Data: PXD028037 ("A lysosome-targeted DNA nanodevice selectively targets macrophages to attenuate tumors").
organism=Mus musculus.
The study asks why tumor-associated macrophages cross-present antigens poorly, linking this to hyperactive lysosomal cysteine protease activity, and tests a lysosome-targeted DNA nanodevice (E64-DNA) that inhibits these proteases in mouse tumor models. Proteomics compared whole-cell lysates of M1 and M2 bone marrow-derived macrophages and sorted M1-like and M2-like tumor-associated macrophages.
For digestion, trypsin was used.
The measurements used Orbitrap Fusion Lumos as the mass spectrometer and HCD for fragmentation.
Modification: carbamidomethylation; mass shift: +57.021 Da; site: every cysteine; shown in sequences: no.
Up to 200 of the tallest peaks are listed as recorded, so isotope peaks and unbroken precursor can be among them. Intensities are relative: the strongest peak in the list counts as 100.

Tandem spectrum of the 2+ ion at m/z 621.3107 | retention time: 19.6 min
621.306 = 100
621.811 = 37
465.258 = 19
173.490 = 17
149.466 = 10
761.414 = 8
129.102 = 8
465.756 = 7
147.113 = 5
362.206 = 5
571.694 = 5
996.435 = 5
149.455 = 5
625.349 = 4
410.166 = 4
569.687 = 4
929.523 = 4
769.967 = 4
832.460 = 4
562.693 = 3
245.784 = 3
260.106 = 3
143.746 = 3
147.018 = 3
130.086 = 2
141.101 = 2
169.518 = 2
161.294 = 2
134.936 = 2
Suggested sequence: [Gln->pyro-Glu]-QNSPAGSKENVK
Confidence: 0.90
Precursor mass error: +1.7 ppm | Intensity explained: 73% | Backbone bonds with an ion: 5 of 11 | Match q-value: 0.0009 | Protein: Ataxin-2 (Atxn2, O70305) | Residues: 725-736 | Measured neutral mass: 1240.607 Da | Order not fixed by the main ion series: Q1-S3, G6-N10
Peak identities: 129.102 y1-H2O, 130.086 y1-NH3, 147.113 y1, 410.166 b4, 465.258 y9^2, 465.756 y9^2 isotope, 621.306 p^2, 621.811 p^2 isotope, 761.414 y7, 832.460 y8, 929.523 y9, 996.435 b10